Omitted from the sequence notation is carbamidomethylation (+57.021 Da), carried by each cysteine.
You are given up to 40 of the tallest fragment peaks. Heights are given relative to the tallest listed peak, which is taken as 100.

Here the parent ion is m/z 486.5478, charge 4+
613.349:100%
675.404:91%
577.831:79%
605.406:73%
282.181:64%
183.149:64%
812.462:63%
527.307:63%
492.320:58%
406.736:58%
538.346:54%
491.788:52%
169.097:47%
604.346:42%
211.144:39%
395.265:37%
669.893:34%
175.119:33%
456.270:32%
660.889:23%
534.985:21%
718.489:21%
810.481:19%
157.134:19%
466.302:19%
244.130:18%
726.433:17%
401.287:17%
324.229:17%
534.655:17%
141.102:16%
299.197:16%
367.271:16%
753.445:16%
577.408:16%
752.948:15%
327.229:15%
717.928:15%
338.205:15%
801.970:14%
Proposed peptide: IPIPALLATAAVHHHLIR - confident
Chemical formula: C91H151N27O20 | Theoretical neutral mass: 1942.1629 Da | Precursor mass error: -0.4 ppm | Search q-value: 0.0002
Fragment annotation:
y1 175.119
y3 401.287
y4 538.346
y5 675.404
y5(2+) 338.205
y6 812.462
y6(2+) 406.736
y7(2+) 456.270
y8(2+) 491.788
y9(2+) 527.307
y10(2+) 577.831
y11(2+) 613.349
y12(2+) 669.893
y13(2+) 726.433
y15(2+) 810.481
b2 211.144
b3 324.229
b5 492.320
b6 605.406
b7 718.489
y11-H2O(2+) 604.346
y12-H2O(2+) 660.889
y14-H2O(2+) 752.948
y14-NH3(2+) 753.445
y15-NH3(2+) 801.970
a2 183.149
a6 577.408
int. PA-CO 141.102
int. PA 169.097
int. ATA 244.130
int. IPA 282.181
int. IPAL 395.265
int. PALLA 466.302

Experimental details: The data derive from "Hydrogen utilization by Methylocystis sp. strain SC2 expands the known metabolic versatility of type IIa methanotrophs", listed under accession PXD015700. Sample species: Methylocystis hydrogenophila. Sample conditions: strain: SC2; material: cells. Enzyme used for proteolysis: trypsin. Acquisition was done on Q Exactive.